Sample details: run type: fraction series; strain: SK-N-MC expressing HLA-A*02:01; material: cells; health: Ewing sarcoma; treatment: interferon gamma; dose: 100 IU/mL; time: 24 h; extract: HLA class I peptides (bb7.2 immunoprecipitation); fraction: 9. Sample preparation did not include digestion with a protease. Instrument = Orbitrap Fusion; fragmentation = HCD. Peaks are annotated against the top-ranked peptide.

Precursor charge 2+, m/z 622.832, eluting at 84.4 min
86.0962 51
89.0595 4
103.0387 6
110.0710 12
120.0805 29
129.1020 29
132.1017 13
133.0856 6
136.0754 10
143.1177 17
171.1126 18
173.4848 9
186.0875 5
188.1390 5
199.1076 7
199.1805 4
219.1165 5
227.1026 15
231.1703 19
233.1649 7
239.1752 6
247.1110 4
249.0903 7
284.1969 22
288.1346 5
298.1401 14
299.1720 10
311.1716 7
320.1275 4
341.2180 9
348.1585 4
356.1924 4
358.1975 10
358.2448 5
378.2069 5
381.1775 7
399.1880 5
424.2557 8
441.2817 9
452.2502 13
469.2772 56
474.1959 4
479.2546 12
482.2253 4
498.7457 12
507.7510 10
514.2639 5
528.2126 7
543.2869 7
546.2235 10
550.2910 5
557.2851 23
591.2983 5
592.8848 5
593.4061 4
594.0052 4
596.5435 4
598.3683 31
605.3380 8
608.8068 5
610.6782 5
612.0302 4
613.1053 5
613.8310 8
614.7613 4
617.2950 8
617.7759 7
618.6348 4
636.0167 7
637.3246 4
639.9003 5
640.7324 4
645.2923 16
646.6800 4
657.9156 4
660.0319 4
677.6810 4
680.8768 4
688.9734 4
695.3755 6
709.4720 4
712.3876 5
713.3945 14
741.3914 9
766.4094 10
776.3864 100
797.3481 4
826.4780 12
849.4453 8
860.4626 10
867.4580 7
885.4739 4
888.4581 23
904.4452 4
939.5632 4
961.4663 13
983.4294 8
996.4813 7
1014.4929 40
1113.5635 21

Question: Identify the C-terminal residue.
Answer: Leucine or isoleucine, symbol L/I.

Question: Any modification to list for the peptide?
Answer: Yes, modified as follows: oxidation on M10.

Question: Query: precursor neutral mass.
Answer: 1243.649 Da [(m/z − 1.00728) × 2].

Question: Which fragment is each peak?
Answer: 132.1017 y1+; 231.1703 y2+; 378.2069 y3+; 479.2546 y4+; 550.2910 y5+; 776.3864 y7+; 904.4452 y8+; 961.4663 y9+; 171.1126 b2+; 284.1969 b3+; 341.2180 b4+; 469.2772 b5+; 695.3755 b7+; 766.4094 b8+; 867.4580 b9+; 1014.4929 b10+; 1113.5635 b11+; 712.3876 y7-CH4SO+; 452.2502 b5-NH3+; 849.4453 b9-H2O+; 996.4813 b10-H2O+; 143.1177 a2+; 441.2817 a5+; 613.8310 p-H2O++; 186.0875 GQ internal; 199.1076 PE-CO internal; 219.1165 M[Oxidation]V-CO internal; 227.1026 PE internal; 247.1110 M[Oxidation]V internal; 249.0903 TM[Oxidation] internal; 298.1401 PEA internal; 299.1720 LGQ internal; 320.1275 ATM[Oxidation] internal; 348.1585 TM[Oxidation]V internal; 399.1880 PEAT internal; 546.2235 PEATM[Oxidation] internal; 645.2923 PEATM[Oxidation]V internal; 86.0962 L/I immonium

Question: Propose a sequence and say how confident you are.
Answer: GLLGQPEATM[Oxidation]VL
Match confidence: 99%

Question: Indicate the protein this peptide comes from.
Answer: Protein SON (SON, P18583), residues 535 to 546.

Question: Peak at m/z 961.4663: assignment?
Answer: m/z 961.4663: y9+, the last 9 residues (GQPEATMVL), charge 1+.

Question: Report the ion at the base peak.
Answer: Ion: y7+. m/z: 776.3864. Corresponds to the last 7 residues (PEATMVL), charge 1+.